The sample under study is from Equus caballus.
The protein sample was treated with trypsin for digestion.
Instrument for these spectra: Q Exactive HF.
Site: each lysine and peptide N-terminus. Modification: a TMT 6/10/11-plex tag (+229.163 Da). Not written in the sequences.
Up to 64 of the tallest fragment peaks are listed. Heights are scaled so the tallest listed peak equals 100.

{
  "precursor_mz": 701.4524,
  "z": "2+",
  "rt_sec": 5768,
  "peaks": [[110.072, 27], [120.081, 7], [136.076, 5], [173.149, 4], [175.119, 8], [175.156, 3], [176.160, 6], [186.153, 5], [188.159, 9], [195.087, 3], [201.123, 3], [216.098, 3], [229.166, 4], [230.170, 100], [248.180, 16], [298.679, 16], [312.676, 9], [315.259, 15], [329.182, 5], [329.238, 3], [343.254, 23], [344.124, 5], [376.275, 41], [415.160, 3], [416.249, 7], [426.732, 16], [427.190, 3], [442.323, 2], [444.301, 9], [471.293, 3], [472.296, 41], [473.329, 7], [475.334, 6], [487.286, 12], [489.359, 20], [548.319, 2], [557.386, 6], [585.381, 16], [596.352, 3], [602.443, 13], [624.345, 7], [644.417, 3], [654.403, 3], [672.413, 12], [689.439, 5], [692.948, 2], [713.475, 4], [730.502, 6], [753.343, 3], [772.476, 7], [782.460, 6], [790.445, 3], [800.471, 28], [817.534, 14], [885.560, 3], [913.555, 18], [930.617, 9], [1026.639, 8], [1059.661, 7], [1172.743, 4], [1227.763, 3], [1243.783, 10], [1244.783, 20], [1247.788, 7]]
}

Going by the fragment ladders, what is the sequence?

Precursor m/z = 701.4524, charge = 2+, neutral mass = 1400.890 Da.

y ions, from the C-terminus, starting at water plus a proton (19.018):
y1 376.275: +357.257 = K(+229.16)
y2 489.359: +113.084 = L/I
y3 602.443: +113.084 = L/I
y4 730.502: +128.059 = Q
y5 817.534: +87.032 = S
y6 930.617: +113.083 = L/I
y7 1059.661: +129.044 = E
What is left from the last y ion to MH+: 342.24 = L/I with the terminal +229.16

For the b series, read from the N-terminus and start from a proton (1.007):
b1 343.254: +342.247 = L/I with the terminal +229.16
b2 472.296: +129.042 = E
b3 585.381: +113.085 = L/I
b4 672.413: +87.032 = S
b5 800.471: +128.058 = Q
b6 913.555: +113.084 = L/I
b7 1026.639: +113.084 = L/I
Spacing between the final b ion and MH+ minus water: 357.25 = K(+229.16)

The peptide in the match is LELSQLLK, at 1400.901 Da by calculation. The masses do not tell L from I, so that choice is not read from the ladders.

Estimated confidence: confident
Fragment ions:
- cleaved tag, 230.170
- b2, 472.296
- y1, 376.275
- b5, 800.471
- b1, 343.254
- y2, 489.359
- b6, 913.555
- b3, 585.381
- a1, 315.259
- y5, 817.534
- y3, 602.443
- b4, 672.413
- a2, 444.301
- y6, 930.617
- b7, 1026.639
- y7, 1059.661
- a5, 772.476
- a3, 557.386
- b5-H2O, 782.460
- y4, 730.502
- int. LSQ, 329.182
- y4-NH3, 713.475
- int. LS, 201.123
- a6, 885.560
- b4-H2O, 654.403
- int. SQ, 216.098
- a4, 644.417
- p-NH3(2+), 692.948